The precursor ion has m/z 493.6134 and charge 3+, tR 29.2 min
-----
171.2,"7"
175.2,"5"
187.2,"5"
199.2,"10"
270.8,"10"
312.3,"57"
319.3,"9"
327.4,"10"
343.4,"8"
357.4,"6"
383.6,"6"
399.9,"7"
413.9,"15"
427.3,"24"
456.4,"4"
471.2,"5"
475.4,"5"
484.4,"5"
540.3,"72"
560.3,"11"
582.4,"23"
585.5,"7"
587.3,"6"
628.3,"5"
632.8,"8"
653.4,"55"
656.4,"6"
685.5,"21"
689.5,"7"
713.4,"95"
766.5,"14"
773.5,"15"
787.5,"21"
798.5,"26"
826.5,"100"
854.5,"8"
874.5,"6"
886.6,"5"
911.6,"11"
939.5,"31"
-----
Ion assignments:
y1 175.2
a2 187.2
y4^2+ 270.8
y2 312.3
y8^3+ 319.3
y5^2+ 327.4
a3 343.4
b7^2+ 357.4
b8^2+ 413.9
y3 427.3
y4 540.3
b6 582.4
y11^2+ 632.8
y5 653.4
a7 685.5
y12^2+ 689.5
b7 713.4
y6 766.5
a8 798.5
b8 826.5
a9 911.6
b9 939.5
Best match: TLRPGGMLIIDHR
Match confidence: 0.99
Observed mass: 1477.818 Da; Order not shown by the fragments: R3-G5

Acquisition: The sample: run type: fraction series; organism: Candidatus Nanohaloarchaeum antarcticus with Halorubrum lacusprofundi (enrichment co-culture); material: cells (whole cell protein extract); extract: SDS-PAGE gel slice, in-gel trypsin digest; fraction: gel slice below 52 kDa. The peptides come from proteins digested with trypsin. The measurements were made on Orbitrap Fusion Lumos. Fragment tolerance: 0.5 m/z.